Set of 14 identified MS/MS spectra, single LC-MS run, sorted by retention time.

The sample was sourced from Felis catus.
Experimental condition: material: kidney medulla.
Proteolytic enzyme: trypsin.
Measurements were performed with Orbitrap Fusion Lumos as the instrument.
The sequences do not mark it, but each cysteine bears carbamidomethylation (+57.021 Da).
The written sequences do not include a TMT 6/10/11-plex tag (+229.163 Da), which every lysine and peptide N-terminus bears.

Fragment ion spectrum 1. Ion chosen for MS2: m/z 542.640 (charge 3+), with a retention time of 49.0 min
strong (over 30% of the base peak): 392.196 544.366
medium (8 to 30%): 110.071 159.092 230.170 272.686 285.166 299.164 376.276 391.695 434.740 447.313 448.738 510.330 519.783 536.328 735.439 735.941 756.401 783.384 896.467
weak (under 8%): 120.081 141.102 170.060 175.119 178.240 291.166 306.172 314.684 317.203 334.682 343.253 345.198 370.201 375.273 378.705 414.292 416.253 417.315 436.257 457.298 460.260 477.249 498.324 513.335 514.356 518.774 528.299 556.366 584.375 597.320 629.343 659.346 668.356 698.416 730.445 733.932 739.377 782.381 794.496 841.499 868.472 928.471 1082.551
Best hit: ETHADLWPAK
Posterior probability: 99%
Share of listed intensity explained: 64% | Neutral mass: 1624.898 Da | Order not shown by the fragments: E1-T2
Explained peaks:
- 110.071: imm(H)
- 159.092: imm(W)
- 230.170: intact tag
- 272.686: y3²⁺
- 299.164: b3²⁺
- 334.682: b4²⁺
- 376.276: y1
- 392.196: b5²⁺
- 447.313: y2
- 448.738: b6²⁺
- 460.260: b2
- 544.366: y3
- 597.320: b3
- 668.356: b4
- 730.445: y4
- 783.384: b5
- 868.472: a6
- 896.467: b6
- 1082.551: b7

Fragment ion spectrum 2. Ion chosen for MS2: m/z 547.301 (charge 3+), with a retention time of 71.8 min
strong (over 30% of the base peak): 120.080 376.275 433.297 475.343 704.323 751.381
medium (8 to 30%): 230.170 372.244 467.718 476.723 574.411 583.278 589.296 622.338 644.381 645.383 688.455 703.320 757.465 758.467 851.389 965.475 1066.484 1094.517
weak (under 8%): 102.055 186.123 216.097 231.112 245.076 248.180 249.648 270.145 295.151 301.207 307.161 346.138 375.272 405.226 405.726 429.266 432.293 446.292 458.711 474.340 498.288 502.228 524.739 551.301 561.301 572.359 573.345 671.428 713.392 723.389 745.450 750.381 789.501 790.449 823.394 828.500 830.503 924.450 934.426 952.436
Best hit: AAGCDFTNVVK
Posterior probability: 99%
Share of listed intensity explained: 56% | Neutral mass: 1638.881 Da | Order not shown by the fragments: none
Explained peaks:
- 120.080: imm(F)
- 216.097: int. TN
- 230.170: intact tag
- 301.207: b1
- 372.244: b2
- 376.275: y1
- 429.266: b3
- 475.343: y2
- 561.301: a4
- 574.411: y3
- 589.296: b4
- 671.428: y4-NH3
- 688.455: y4
- 704.323: b5
- 789.501: y5
- 823.394: a6
- 851.389: b6
- 934.426: b7-H2O
- 952.436: b7
- 1066.484: b8

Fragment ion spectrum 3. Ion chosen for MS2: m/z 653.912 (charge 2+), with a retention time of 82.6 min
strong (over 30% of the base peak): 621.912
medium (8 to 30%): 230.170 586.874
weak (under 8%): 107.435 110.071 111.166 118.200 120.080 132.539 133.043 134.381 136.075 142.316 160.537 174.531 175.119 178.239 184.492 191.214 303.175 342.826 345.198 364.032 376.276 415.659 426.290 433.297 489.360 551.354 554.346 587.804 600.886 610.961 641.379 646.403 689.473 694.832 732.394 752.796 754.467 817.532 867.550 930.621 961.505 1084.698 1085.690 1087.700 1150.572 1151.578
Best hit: M[Oxidation]LQSLIK
Posterior probability: 90%
Share of listed intensity explained: 62% | Neutral mass: 1305.809 Da | Order not shown by the fragments: S4-L5
Explained peaks:
- 230.170: intact tag
- 376.276: y1
- 426.290: b2-CH4SO
- 489.360: y2
- 554.346: b3-CH4SO
- 621.912: precursor-CH4SO²⁺
- 641.379: b4-CH4SO
- 689.473: y4
- 754.467: b5-CH4SO
- 817.532: y5
- 867.550: b6-CH4SO
- 930.621: y6

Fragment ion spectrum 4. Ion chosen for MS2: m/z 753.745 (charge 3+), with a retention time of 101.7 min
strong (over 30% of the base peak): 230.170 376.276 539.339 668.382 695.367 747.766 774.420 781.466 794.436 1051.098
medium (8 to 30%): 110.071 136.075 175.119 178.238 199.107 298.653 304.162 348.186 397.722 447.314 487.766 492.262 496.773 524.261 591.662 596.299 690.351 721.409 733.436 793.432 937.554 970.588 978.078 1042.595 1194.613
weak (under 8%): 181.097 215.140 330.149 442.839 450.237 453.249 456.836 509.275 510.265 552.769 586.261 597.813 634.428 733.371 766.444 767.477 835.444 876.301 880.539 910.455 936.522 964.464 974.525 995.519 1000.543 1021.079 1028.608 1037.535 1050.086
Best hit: HNDVVPTMAQGVIEYK
Posterior probability: 98%
Share of listed intensity explained: 60% | Neutral mass: 2258.213 Da | Order not shown by the fragments: H1-D3, P6-T7, M8-A9
Explained peaks:
- 110.071: imm(H)
- 136.075: imm(Y)
- 181.097: int. PT-H2O
- 199.107: int. PT
- 230.170: intact tag
- 298.653: b3²⁺
- 330.149: int. PTM
- 348.186: b4²⁺
- 376.276: y1
- 397.722: b5²⁺
- 487.766: b7-H2O²⁺
- 496.773: b7²⁺
- 539.339: y2
- 586.261: int. PTMAQG
- 596.299: b3
- 597.813: b9²⁺
- 668.382: y3
- 690.351: b11²⁺
- 695.367: b4
- 766.444: a5
- 774.420: y12-NH3²⁺
- 781.466: y4
- 794.436: b5
- 880.539: y5
- 937.554: y6
- 974.525: b7-H2O
- 1194.613: b9

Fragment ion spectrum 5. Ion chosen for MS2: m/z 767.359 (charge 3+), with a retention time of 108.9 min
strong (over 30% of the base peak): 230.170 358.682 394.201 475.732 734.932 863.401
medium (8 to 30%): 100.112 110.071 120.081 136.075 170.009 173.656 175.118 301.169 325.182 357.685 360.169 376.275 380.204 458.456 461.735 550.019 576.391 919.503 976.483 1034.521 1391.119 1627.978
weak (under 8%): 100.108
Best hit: FSHDAYFYLGYQEQM[Oxidation]R
Posterior probability: 90%
Share of listed intensity explained: 60% | Neutral mass: 2299.055 Da | Order not shown by the fragments: F1-H3, F7-M15
Explained peaks:
- 110.071: imm(H)
- 120.081: imm(F)
- 136.075: imm(Y)
- 175.118: y1
- 230.170: intact tag
- 301.169: b3²⁺
- 358.682: b4²⁺
- 394.201: b5²⁺
- 475.732: b6²⁺
- 863.401: y7-CH4SO
- 976.483: y8-CH4SO

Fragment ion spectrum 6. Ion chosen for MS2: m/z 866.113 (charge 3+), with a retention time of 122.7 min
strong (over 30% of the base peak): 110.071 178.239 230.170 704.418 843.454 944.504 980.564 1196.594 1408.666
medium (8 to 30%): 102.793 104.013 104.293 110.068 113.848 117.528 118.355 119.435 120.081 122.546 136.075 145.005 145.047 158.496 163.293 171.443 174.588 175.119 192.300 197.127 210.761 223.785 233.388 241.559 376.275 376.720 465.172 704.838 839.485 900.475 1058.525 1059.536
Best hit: VDLFYLHAPDHDTPVEETLR
Posterior probability: 90%
Share of listed intensity explained: 65% | Neutral mass: 2595.317 Da | Order not shown by the fragments: V1-F4, Y5-L6, H7-A8, P9-D10, P14-L19
Explained peaks:
- 110.071: imm(H)
- 120.081: imm(F)
- 136.075: imm(Y)
- 175.119: y1
- 197.127: int. PV
- 230.170: intact tag
- 465.172: int. PDHD
- 704.418: b4
- 704.838: y12²⁺
- 843.454: y7
- 944.504: y8
- 980.564: b6
- 1059.536: y9
- 1196.594: y10
- 1408.666: y12

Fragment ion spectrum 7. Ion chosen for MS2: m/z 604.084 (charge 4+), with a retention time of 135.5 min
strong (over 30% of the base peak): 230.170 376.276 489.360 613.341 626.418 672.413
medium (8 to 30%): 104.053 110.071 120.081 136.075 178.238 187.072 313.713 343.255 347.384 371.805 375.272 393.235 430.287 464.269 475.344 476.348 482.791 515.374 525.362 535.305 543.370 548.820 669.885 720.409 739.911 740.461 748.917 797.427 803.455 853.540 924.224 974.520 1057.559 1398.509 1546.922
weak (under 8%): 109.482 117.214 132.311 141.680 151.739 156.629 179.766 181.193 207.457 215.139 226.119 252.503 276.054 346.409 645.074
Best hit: ISIEMNGTLEDQLNHLK
Posterior probability: 99%
Share of listed intensity explained: 73% | Neutral mass: 2412.307 Da | Order not shown by the fragments: D11-Q12
Explained peaks:
- 104.053: imm(M)
- 110.071: imm(H)
- 215.139: int. TL
- 230.170: intact tag
- 313.713: y3²⁺
- 343.255: b1
- 376.276: y1
- 430.287: b2
- 482.791: y6-NH3²⁺
- 489.360: y2
- 515.374: a3
- 525.362: b3-H2O
- 543.370: b3
- 548.820: y7²⁺
- 613.341: y8²⁺
- 626.418: y3
- 669.885: y9²⁺
- 672.413: b4
- 720.409: y10²⁺
- 739.911: y11-H2O²⁺
- 740.461: y4
- 748.917: y11²⁺
- 797.427: y12-NH3²⁺
- 803.455: b5
- 853.540: y5
- 974.520: b7
- 1057.559: b8-H2O

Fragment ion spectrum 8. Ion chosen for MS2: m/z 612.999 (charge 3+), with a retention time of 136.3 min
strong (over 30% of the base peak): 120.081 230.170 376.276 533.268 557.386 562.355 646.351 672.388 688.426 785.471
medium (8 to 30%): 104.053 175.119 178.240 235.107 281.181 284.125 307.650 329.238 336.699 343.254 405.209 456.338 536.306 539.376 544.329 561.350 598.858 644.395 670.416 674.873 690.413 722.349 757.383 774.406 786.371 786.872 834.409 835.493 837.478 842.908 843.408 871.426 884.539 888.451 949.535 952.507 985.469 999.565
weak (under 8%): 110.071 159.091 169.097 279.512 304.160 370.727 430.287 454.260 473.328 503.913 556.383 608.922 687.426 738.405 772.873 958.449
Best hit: LLTMFNNQLQTER
Posterior probability: 99%
Share of listed intensity explained: 44% | Neutral mass: 1835.975 Da | Order not shown by the fragments: none
Explained peaks:
- 104.053: imm(M)
- 120.081: imm(F)
- 175.119: y1
- 230.170: intact tag
- 304.160: y2
- 343.254: b1
- 405.209: y3
- 456.338: b2
- 533.268: y4
- 539.376: b3-H2O
- 557.386: b3
- 646.351: y5
- 670.416: b4-H2O
- 688.426: b4
- 757.383: y6-NH3
- 774.406: y6
- 835.493: b5
- 871.426: y7-NH3
- 888.451: y7
- 949.535: b6
- 985.469: y8-NH3
Likely also present: VTNQLVDFQWK/3 at m/z 612.69, with y1 376.276, b2 430.287, b3 544.329, y2 562.355, b4 672.388, y3 690.413, b5 785.471, y4 837.478, b6 884.539, y5 952.507, b7 999.565

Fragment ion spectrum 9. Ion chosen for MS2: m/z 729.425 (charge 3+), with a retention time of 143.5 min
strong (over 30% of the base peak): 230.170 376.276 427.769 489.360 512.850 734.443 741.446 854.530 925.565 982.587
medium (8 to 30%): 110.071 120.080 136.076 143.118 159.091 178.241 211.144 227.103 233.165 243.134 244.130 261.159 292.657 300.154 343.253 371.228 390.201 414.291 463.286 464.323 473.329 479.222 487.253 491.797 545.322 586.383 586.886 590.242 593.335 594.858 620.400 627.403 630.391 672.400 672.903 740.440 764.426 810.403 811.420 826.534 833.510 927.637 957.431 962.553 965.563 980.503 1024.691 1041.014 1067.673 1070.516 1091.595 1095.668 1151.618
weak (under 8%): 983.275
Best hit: LAVNNIAGIEEVNMIK
Posterior probability: 99%
Share of listed intensity explained: 50% | Neutral mass: 2185.253 Da | Order not shown by the fragments: V3-N4
Explained peaks:
- 230.170: intact tag
- 243.134: int. IE
- 300.154: int. GIE
- 343.253: b1
- 376.276: y1
- 414.291: b2
- 489.360: y2
- 620.400: y3
- 627.403: b4
- 734.443: y4
- 741.446: b5
- 826.534: a6
- 833.510: y5
- 854.530: b6
- 925.565: b7
- 962.553: y6
- 965.563: b8-NH3
- 982.587: b8
- 1067.673: a9
- 1091.595: y7
- 1095.668: b9

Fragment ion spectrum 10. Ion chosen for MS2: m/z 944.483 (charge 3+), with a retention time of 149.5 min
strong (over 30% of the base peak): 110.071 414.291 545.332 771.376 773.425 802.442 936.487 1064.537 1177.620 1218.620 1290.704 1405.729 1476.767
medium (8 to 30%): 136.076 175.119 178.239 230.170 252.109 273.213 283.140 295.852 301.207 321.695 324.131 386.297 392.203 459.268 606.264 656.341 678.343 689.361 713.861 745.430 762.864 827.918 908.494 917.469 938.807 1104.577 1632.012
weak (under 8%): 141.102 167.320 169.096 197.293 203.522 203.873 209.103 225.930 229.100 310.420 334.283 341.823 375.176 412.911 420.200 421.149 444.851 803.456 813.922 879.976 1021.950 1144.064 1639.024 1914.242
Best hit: AIMPMYPANHADIIFDITEGNLR
Posterior probability: 99%
Share of listed intensity explained: 86% | Neutral mass: 2830.427 Da | Order not shown by the fragments: P4-M5, P7-A8, T18-E19, G20-L22
Explained peaks:
- 110.071: imm(H)
- 136.076: imm(Y)
- 141.102: int. PA-CO
- 169.096: int. PA
- 175.119: y1
- 209.103: int. HA
- 229.100: int. MP
- 230.170: intact tag
- 252.109: int. NH
- 273.213: a1
- 283.140: int. PAN
- 301.207: b1
- 324.131: int. HAD
- 386.297: a2
- 414.291: b2
- 420.200: int. PANH
- 459.268: y4
- 545.332: b3
- 606.264: int. PANHAD
- 678.343: b10²⁺
- 689.361: y6
- 713.861: b11²⁺
- 745.430: a5
- 762.864: b12-NH3²⁺
- 771.376: b12²⁺
- 773.425: b5
- 802.442: y7
- 827.918: b13²⁺
- 908.494: a6
- 917.469: y8
- 936.487: b6
- 938.807: precursor-NH3³⁺
- 1064.537: y9
- 1104.577: b8
- 1144.064: y20²⁺
- 1177.620: y10
- 1218.620: b9
- 1290.704: y11
- 1405.729: y12
- 1476.767: y13

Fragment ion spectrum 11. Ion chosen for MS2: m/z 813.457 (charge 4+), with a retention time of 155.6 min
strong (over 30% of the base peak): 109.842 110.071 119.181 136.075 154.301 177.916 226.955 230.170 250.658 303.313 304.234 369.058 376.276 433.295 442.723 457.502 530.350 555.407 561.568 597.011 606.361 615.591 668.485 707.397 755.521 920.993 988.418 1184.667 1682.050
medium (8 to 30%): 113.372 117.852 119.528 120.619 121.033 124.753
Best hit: VLLLSEDGQILAEADGLSTNHWLIGK
Posterior probability: 90%
Share of listed intensity explained: 38% | Neutral mass: 3249.799 Da | Order not shown by the fragments: V1-L3, E6-Q9, A12-I24
Explained peaks:
- 110.071: imm(H)
- 230.170: intact tag
- 376.276: y1
- 433.295: y2
- 555.407: b3
- 668.485: b4
- 755.521: b5
- 920.993: y15²⁺
- 1184.667: b9

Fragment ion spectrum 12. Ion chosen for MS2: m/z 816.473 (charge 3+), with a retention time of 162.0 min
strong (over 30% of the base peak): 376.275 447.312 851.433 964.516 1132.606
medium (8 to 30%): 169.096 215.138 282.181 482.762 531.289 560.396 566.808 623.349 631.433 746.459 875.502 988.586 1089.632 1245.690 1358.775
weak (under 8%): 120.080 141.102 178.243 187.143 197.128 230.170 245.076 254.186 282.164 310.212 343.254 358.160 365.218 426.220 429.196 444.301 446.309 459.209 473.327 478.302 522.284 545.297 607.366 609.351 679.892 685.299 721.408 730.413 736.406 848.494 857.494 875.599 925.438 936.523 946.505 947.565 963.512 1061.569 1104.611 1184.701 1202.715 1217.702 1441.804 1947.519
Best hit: ITYEDLPAIITIEDAIAK
Posterior probability: 99%
Share of listed intensity explained: 83% | Neutral mass: 2446.397 Da | Order not shown by the fragments: none
Explained peaks:
- 141.102: int. PA-CO
- 169.096: int. PA
- 187.143: int. IT-CO
- 197.128: int. IT-H2O
- 215.138: int. IT
- 230.170: intact tag
- 245.076: int. ED
- 282.181: int. LPA
- 343.254: b1
- 358.160: int. EDL
- 365.218: y5-NH3²⁺
- 376.275: y1
- 429.196: int. IEDA
- 444.301: b2
- 447.312: y2
- 459.209: int. TIED
- 560.396: y3
- 607.366: b3
- 631.433: y4
- 736.406: b4
- 746.459: y5
- 851.433: b5
- 857.494: y6-H2O
- 875.502: y6
- 936.523: a6
- 946.505: b6-H2O
- 964.516: b6
- 988.586: y7
- 1061.569: b7
- 1089.632: y8
- 1104.611: a8
- 1132.606: b8
- 1184.701: y9-H2O
- 1202.715: y9
- 1217.702: a9
- 1245.690: b9
- 1358.775: b10
- 1441.804: b11-H2O

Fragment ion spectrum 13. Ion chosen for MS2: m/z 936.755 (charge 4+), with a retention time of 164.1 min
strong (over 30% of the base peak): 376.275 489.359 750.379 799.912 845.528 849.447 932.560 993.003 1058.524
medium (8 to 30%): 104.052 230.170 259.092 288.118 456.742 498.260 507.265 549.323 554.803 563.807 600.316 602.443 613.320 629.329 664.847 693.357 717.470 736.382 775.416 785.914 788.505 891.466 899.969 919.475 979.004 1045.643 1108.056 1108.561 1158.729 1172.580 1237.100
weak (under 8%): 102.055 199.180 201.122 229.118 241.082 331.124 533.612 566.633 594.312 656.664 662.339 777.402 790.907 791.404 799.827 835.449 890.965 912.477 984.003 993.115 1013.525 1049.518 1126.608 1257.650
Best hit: ATFPEHTIMAGNVVTGEMVEELILSGADIIK
Posterior probability: 99%
Share of listed intensity explained: 90% | Neutral mass: 3742.991 Da | Order not shown by the fragments: A1-F3, P4-E5, G16-E17
Explained peaks:
- 102.055: imm(E)
- 104.052: imm(M)
- 201.122: int. VT
- 229.118: int. VE
- 230.170: intact tag
- 241.082: int. EE-H2O
- 259.092: int. EE
- 288.118: int. TGE
- 331.124: int. SGAD
- 376.275: y1
- 456.742: b6²⁺
- 489.359: y2
- 498.260: b7-H2O²⁺
- 507.265: b7²⁺
- 549.323: b3
- 554.803: b8-H2O²⁺
- 563.807: b8²⁺
- 602.443: y3
- 629.329: b9²⁺
- 664.847: b10²⁺
- 693.357: b11²⁺
- 717.470: y4
- 750.379: b12²⁺
- 775.416: b5
- 788.505: y5
- 790.907: b13-H2O²⁺
- 791.404: b13-NH3²⁺
- 799.912: b13²⁺
- 845.528: y6
- 849.447: b14²⁺
- 890.965: b15-H2O²⁺
- 891.466: b15-H2O²⁺ iso1
- 899.969: b15²⁺
- 912.477: b6
- 919.475: b16-H2O²⁺
- 932.560: y7
- 984.003: b17-H2O²⁺
- 993.003: b17²⁺
- 1013.525: b7
- 1045.643: y8
- 1049.518: b18-H2O²⁺
- 1058.524: b18²⁺
- 1108.056: b19²⁺
- 1108.561: b19²⁺ iso1
- 1126.608: b8
- 1158.729: y9
- 1172.580: b20²⁺
- 1237.100: b21²⁺
- 1257.650: b9

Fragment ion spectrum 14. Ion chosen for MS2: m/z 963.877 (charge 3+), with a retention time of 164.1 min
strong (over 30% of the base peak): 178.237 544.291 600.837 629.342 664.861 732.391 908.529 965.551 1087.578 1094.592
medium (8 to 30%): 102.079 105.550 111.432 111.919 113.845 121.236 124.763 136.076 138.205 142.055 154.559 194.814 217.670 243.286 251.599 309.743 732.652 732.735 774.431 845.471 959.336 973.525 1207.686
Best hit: GMGSGLLQNLGAAVAILEGPGPVQGVVR
Posterior probability: 90%
Share of listed intensity explained: 38% | Neutral mass: 2888.609 Da | Order not shown by the fragments: G1-L6, L10-I16, P20-R28
Explained peaks:
- 732.391: b6
- 845.471: b7
- 908.529: y9
- 965.551: y10
- 973.525: b8
- 1087.578: b9
- 1094.592: y11
- 1207.686: y12